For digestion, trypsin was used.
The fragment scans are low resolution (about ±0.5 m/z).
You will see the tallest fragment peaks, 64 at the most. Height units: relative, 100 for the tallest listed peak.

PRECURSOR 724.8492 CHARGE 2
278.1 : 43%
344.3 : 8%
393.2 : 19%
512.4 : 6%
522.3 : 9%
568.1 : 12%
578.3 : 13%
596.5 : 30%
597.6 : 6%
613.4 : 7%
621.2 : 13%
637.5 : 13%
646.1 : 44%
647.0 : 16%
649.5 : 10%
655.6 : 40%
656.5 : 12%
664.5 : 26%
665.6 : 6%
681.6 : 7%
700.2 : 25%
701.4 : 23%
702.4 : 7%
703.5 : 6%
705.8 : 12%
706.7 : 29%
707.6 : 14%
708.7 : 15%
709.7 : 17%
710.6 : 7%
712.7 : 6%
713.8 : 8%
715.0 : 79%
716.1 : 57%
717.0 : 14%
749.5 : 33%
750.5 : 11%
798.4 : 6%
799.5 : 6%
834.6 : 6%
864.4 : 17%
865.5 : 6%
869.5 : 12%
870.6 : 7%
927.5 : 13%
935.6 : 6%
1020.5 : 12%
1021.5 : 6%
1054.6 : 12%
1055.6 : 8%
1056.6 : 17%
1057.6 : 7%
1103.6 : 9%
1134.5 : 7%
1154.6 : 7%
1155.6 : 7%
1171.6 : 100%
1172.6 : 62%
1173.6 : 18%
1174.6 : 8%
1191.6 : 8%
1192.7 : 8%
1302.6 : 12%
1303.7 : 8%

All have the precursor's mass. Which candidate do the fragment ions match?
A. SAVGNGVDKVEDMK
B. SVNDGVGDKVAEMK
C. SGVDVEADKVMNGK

Pick A, SAVGNGVDKVEDMK.

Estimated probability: 0.90
Annotated peaks: 278.1 (y2) | 393.2 (y3) | 522.3 (y4) | 568.1 (y10²⁺) | 596.5 (y11²⁺) | 621.2 (y5) | 646.1 (y12²⁺) | 681.6 (y13²⁺) | 700.2 (b8) | 749.5 (y6) | 750.5 (y6 13C) | 864.4 (y7) | 865.5 (y7 13C) | 927.5 (b10) | 1020.5 (y9) | 1021.5 (y9 13C) | 1056.6 (b11) | 1057.6 (b11 13C) | 1134.5 (y10) | 1154.6 (b12-NH3) | 1171.6 (b12) | 1172.6 (b12 13C) | 1191.6 (y11) | 1302.6 (b13) | 1303.7 (b13 13C)